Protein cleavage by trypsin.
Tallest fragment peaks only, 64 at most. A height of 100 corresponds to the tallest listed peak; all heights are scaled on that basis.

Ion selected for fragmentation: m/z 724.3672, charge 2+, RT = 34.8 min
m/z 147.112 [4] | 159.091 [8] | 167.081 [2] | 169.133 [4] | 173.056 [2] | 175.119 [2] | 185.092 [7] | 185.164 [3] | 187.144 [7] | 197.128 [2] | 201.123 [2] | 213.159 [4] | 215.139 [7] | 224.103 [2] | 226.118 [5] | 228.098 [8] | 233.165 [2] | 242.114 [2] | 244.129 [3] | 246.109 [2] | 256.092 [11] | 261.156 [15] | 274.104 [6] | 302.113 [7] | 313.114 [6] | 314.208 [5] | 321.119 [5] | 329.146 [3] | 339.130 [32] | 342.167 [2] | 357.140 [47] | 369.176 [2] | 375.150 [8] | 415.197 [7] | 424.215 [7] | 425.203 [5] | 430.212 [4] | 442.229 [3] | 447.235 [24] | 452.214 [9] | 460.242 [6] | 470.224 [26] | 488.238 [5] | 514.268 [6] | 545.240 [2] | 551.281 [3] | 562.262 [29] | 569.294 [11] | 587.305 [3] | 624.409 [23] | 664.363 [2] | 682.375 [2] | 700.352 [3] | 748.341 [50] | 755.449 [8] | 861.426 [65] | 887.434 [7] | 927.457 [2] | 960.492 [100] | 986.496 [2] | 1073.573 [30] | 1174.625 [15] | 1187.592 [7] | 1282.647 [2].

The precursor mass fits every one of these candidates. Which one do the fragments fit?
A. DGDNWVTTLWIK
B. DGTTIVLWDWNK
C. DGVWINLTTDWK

B fits best.

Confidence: 99%
Assigned peaks: 960.492 [y7], 861.426 [y6], 748.341 [y5], 357.140 [b4-H2O], 1073.573 [y8], 562.262 [y4], 470.224 [b5-H2O], 447.235 [y3], 261.156 [y2], 1174.625 [y9], 256.092 [b3-H2O], 569.294 [b6-H2O], 159.091 [imm. W], 375.150 [b4], 215.139 [int(TI)], 302.113 [int(WD)], 187.144 [int(TI-CO)], 415.197 [int(LWD)], 514.268 [int(VLWD)], 460.242 [a5], 274.104 [b3], 314.208 [int(TIV)], 488.238 [b5], 147.112 [y1], 430.212 [y3-NH3], 213.159 [int(IV)], 244.129 [y2-NH3], 185.164 [int(IV-CO)], 587.305 [b6], 173.056 [b2], 246.109 [a3], 197.128 [int(TI-H2O)], 682.375 [b7-H2O], 545.240 [y4-NH3]